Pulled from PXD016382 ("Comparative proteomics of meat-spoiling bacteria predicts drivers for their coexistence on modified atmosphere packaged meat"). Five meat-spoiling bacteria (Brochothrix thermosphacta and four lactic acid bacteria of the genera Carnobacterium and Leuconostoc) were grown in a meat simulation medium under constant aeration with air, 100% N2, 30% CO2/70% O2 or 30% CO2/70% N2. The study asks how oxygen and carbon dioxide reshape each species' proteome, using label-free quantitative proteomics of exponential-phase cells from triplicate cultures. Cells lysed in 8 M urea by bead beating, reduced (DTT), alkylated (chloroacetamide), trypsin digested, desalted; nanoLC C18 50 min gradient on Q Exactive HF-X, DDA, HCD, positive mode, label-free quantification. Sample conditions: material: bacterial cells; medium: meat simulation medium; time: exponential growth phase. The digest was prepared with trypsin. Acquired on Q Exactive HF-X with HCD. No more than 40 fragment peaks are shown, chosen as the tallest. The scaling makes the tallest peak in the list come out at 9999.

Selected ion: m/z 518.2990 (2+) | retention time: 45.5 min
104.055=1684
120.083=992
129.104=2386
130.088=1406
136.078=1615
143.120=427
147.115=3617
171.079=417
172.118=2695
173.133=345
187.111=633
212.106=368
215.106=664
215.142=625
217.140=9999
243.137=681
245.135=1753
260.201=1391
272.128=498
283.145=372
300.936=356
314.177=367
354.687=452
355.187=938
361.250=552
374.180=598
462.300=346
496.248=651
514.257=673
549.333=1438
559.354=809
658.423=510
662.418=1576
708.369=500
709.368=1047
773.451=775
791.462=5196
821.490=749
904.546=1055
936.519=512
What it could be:
#1 MIEISTTIK: 99%
Modified residues: none
Error: +14.7 ppm
Matched intensity: 68%
Taxon: Brochothrix thermosphacta
Neutral mass: 1034.583 Da
Assignments:
104.055  M immonium
129.104  y1-H2O
130.088  y1-NH3
147.115  y1
215.142  TI internal
217.140  a2
243.137  IE internal
245.135  b2
260.201  y2
361.250  y3
374.180  b3
462.300  y4
549.333  y5
662.418  y6
773.451  y7-H2O
791.462  y7
904.546  y8